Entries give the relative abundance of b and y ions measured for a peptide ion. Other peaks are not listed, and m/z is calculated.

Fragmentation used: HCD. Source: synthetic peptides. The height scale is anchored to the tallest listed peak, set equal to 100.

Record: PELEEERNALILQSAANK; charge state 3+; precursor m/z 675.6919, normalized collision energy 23
[147.113, 4] [y1]
[227.103, 41] [b2]
[261.156, 9] [y2]
[309.664, 2] [y6(2+)]
[332.193, 7] [y3]
[340.187, 9] [b3]
[366.206, 10] [y7(2+)]
[403.230, 10] [y4]
[422.748, 8] [y8(2+)]
[442.211, 2] [b7(2+)]
[469.229, 6] [b4]
[479.290, 3] [y9(2+)]
[490.262, 28] [y5]
[499.233, 4] [b8(2+)]
[534.751, 55] [b9(2+)]
[591.293, 100] [b10(2+)]
[598.272, 5] [b5]
[618.321, 41] [y6]
[647.836, 84] [b11(2+)]
[649.881, 2] [y12(2+)]
[704.378, 33] [b12(2+)]
[714.402, 15] [y13(2+)]
[731.405, 64] [y7]
[768.407, 17] [b13(2+)]
[778.923, 15] [y14(2+)]
[811.923, 10] [b14(2+)]
[843.444, 32] [y15(2+)]
[844.489, 46] [y8]
[847.441, 5] [b15(2+)]
[882.960, 6] [b16(2+)]
[899.987, 89] [y16(2+)]
[939.981, 6] [b17(2+)]
[957.573, 10] [y9]
[964.508, 27] [y17(2+)]
[1068.496, 6] [b9]
[1181.580, 14] [b10]
[1294.664, 9] [b11]
[1407.748, 2] [b12]

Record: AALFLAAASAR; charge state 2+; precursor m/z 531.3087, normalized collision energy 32
[143.081, 11] [b2]
[175.119, 5] [y1]
[246.156, 2] [y2]
[256.166, 45] [b3]
[330.195, 1] [y7(2+)]
[333.188, 8] [y3]
[403.234, 17] [b4]
[403.730, 1] [y8(2+)]
[404.225, 19] [y4]
[475.262, 41] [y5]
[516.318, 4] [b5]
[546.299, 100] [y6]
[587.355, 2] [b6]
[658.392, 1] [b7]
[659.383, 84] [y7]
[729.429, 1] [b8]
[806.452, 60] [y8]
[919.536, 9] [y9]
[990.573, 1] [y10]

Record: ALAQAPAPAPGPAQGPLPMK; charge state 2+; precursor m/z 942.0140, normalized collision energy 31
[147.113, 5] [y1]
[185.128, 23] [b2]
[256.166, 22] [b3]
[278.153, 2] [y2]
[375.206, 20] [y3]
[384.224, 23] [b4]
[455.261, 28] [b5]
[488.290, 1] [y4]
[498.271, 1] [y10(2+)]
[546.797, 45] [y11(2+)]
[552.314, 6] [b6]
[582.316, 6] [y12(2+)]
[585.343, 4] [y5]
[623.351, 7] [b7]
[630.842, 24] [y13(2+)]
[642.364, 17] [y6]
[666.361, 5] [y14(2+)]
[714.887, 15] [y15(2+)]
[750.406, 9] [y16(2+)]
[770.423, 5] [y7]
[791.441, 4] [b9]
[841.460, 2] [y8]
[938.513, 12] [y9]
[995.534, 7] [y10]
[1092.587, 100] [y11]
[1163.624, 8] [y12]
[1260.677, 65] [y13]
[1331.714, 8] [y14]
[1428.767, 85] [y15]
[1499.804, 9] [y16]

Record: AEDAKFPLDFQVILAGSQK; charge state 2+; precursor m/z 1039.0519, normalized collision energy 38
[147.113, 5] [y1]
[201.087, 32] [b2]
[275.171, 5] [y2]
[316.114, 100] [b3]
[362.203, 10] [y3]
[387.151, 33] [b4]
[419.225, 25] [y4]
[490.262, 37] [y5]
[515.246, 10] [b5]
[567.777, 2] [b10(2+)]
[603.346, 36] [y6]
[631.806, 2] [b11(2+)]
[662.314, 49] [b6]
[681.340, 2] [b12(2+)]
[716.430, 28] [y7]
[759.367, 2] [b7]
[815.499, 10] [y8]
[872.451, 1] [b8]
[943.557, 7] [y9]
[987.478, 5] [b9]
[1090.625, 9] [y10]
[1134.547, 1] [b10]
[1205.652, 6] [y11]
[1262.605, 1] [b11]
[1318.737, 1] [y12]
[1415.789, 17] [y13]
[1562.858, 4] [y14]

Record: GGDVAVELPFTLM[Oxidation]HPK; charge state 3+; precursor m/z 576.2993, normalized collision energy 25
[115.050, 5] [b2]
[147.113, 1] [y1]
[230.077, 37] [b3]
[244.166, 5] [y2]
[329.146, 18] [b4]
[371.699, 1] [y6(2+)]
[381.224, 2] [y3]
[400.183, 13] [b5]
[445.234, 1] [y7(2+)]
[493.760, 45] [y8(2+)]
[499.251, 4] [b6]
[528.260, 3] [y4]
[550.302, 23] [y9(2+)]
[614.823, 22] [y10(2+)]
[628.294, 1] [b7]
[641.344, 4] [y5]
[664.358, 47] [y11(2+)]
[699.876, 100] [y12(2+)]
[741.378, 1] [b8]
[742.392, 7] [y6]
[749.410, 13] [y13(2+)]
[806.924, 5] [y14(2+)]
[889.460, 4] [y7]
[986.513, 54] [y8]
[1099.597, 4] [y9]
[1228.639, 3] [y10]

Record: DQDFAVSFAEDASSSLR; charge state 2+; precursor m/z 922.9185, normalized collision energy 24
[175.119, 4] [y1]
[244.093, 3] [b2]
[288.203, 2] [y2]
[359.120, 12] [b3]
[375.235, 5] [y3]
[462.267, 5] [y4]
[506.188, 15] [b4]
[577.225, 29] [b5]
[620.336, 8] [y6]
[676.294, 30] [b6]
[735.363, 14] [y7]
[763.326, 11] [b7]
[864.406, 23] [y8]
[865.405, 10] [y16(2+)]
[910.394, 3] [b8]
[935.443, 39] [y9]
[981.431, 4] [b9]
[1082.511, 26] [y10]
[1169.543, 100] [y11]
[1268.612, 37] [y12]
[1339.649, 21] [y13]
[1486.717, 3] [y14]

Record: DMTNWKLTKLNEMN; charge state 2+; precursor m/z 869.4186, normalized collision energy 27
[133.061, 36] [y1]
[247.075, 57] [b2]
[264.101, 40] [y2]
[348.122, 40] [b3]
[393.144, 9] [y3]
[462.165, 42] [b4]
[507.187, 20] [y4]
[616.329, 23] [b10(2+)]
[638.840, 13] [y10(2+)]
[648.245, 49] [b5]
[673.350, 13] [b11(2+)]
[695.861, 32] [y11(2+)]
[737.872, 73] [b12(2+)]
[746.385, 42] [y12(2+)]
[748.366, 44] [y6]
[776.340, 12] [b6]
[803.392, 100] [b13(2+)]
[811.905, 39] [y13(2+)]
[849.413, 48] [y7]
[889.424, 52] [b7]
[962.498, 68] [y8]
[990.471, 38] [b8]
[1090.593, 60] [y9]
[1118.566, 18] [b9]
[1231.650, 22] [b10]
[1276.672, 25] [y10]
[1345.693, 10] [b11]
[1474.736, 7] [b12]

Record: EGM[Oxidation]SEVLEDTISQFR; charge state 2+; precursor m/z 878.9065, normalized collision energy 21
[175.119, 15] [y1]
[322.187, 28] [y2]
[334.107, 12] [b3]
[421.139, 5] [b4]
[450.246, 17] [y3]
[537.278, 80] [y4]
[550.181, 23] [b5]
[649.250, 38] [b6]
[650.362, 18] [y5]
[751.410, 21] [y6]
[762.334, 29] [b7]
[785.875, 6] [y13(2+)]
[814.385, 3] [y14(2+)]
[866.437, 63] [y7]
[891.376, 18] [b8]
[995.479, 81] [y8]
[1006.403, 8] [b9]
[1107.451, 7] [b10]
[1108.563, 100] [y9]
[1207.632, 53] [y10]
[1220.535, 10] [b11]
[1307.567, 3] [b12]
[1336.674, 8] [y11]
[1423.706, 12] [y12]
[1435.626, 3] [b13]
[1582.694, 2] [b14]